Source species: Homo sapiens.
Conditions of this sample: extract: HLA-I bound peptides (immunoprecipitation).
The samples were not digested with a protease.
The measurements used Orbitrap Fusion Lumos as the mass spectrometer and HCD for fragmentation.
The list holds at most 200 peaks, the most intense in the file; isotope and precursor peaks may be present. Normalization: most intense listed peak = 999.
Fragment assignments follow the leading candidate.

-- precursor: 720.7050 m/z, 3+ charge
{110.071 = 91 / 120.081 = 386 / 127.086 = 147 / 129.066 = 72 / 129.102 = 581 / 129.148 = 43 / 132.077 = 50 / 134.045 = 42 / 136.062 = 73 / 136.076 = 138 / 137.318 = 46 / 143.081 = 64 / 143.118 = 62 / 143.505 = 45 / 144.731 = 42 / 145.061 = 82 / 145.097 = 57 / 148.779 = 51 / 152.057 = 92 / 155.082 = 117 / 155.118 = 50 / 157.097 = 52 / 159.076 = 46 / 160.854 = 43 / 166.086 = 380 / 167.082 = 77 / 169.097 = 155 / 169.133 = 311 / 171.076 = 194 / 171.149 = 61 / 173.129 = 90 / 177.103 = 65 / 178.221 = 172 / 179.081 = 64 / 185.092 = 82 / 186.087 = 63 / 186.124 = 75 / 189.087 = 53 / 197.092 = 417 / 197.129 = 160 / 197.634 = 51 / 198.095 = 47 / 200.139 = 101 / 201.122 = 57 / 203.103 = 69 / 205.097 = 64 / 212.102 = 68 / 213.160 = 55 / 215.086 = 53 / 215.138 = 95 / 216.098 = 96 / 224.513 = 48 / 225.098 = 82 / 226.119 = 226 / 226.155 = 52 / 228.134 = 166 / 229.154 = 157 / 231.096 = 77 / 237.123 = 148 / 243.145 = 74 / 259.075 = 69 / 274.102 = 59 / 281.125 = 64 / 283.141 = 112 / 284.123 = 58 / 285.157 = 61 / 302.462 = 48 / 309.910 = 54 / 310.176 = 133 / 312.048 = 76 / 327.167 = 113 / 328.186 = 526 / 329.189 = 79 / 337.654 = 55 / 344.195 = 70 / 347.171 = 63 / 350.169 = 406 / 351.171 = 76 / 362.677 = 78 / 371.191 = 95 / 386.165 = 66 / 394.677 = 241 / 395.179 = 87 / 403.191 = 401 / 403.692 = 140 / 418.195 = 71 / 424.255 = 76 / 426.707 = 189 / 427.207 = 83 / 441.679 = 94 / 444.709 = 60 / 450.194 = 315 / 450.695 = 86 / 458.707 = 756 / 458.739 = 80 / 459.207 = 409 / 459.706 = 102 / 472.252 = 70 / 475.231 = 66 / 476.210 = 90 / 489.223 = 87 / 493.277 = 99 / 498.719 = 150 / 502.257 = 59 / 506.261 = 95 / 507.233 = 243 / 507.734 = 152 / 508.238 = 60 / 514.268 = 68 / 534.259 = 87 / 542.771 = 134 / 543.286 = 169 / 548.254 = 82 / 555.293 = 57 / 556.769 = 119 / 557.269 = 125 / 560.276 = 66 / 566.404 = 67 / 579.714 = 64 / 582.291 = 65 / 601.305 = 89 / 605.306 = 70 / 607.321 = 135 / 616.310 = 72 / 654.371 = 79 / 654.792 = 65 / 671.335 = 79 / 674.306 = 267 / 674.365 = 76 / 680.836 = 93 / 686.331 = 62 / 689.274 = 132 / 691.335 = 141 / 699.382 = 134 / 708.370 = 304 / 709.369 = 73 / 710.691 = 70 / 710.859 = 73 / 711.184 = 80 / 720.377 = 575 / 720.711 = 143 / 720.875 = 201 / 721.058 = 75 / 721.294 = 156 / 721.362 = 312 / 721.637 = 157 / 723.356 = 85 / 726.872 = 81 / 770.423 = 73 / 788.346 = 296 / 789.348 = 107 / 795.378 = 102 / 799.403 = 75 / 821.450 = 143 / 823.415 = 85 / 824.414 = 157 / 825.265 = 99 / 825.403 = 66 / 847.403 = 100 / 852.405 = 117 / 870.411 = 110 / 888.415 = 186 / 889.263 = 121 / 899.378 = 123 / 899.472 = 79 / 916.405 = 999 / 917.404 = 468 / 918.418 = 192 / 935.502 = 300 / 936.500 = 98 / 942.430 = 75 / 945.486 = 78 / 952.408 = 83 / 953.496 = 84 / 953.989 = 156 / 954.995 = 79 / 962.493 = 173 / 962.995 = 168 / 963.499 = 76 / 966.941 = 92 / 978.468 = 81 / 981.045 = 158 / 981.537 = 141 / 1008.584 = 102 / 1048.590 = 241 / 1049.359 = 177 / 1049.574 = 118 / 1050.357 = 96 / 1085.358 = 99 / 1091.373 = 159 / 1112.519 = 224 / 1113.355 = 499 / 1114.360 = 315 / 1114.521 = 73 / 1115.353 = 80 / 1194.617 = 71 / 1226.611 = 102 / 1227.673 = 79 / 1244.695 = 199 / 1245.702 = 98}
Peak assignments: y1 166.086 | y2 237.123 | y4 493.277 | y5 607.321 | y6 708.370 | y7 821.450 | y8 935.502 | y11 1244.695 | b4 489.223 | b6 674.306 | b6 2+ 337.654 | b7 788.346 | b7 2+ 394.677 | b8 916.405 | b8 2+ 458.707 | b9 2+ 507.233 | b10 1112.519 | b10 2+ 556.769 | b13 2+ 726.872 | b17 2+ 962.493 | y3-H2O 347.171 | y6-NH3 691.335 | y11-NH3 1227.673 | b2-CH4SO 155.082 | b7-NH3 2+ 386.165 | b8-CH4SO 852.405 | b8-NH3 899.378 | b8-NH3 2+ 450.194 | b9-NH3 2+ 498.719 | b10-NH3 2+ 548.254 | b17-H2O 2+ 953.496 | b17-NH3 2+ 953.989 | a8 888.415 | int TNK 344.195 | int PVLN 424.255 | int TNKQ 472.252 | immonium F 120.081 | b7 2+ M+1 395.179 | b8-NH3 2+ M+1 450.695 | b8 2+ M+1 459.207 | b8 2+ M+2 459.706 | b9 2+ M+1 507.734 | b9 2+ M+2 508.238 | b10 2+ M+1 557.269 | y6 M+1 709.369 | b7 M+1 789.348 | b8 M+1 917.404 | y8 M+1 936.500 | b17 2+ M+1 962.995 | b17 2+ M+2 963.499 | y11 M+1 1245.702
Leading candidate: M[Oxidation]ANRGQNQPVLNITNKQAF, probability 0.99
Calculated mass: 2159.0906 Da; Error: +1.2 ppm; Explained intensity: 36%; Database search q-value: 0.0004; Taxon: Homo sapiens; Order not shown by the fragments: M1-R4, G5-Q6, K16-Q17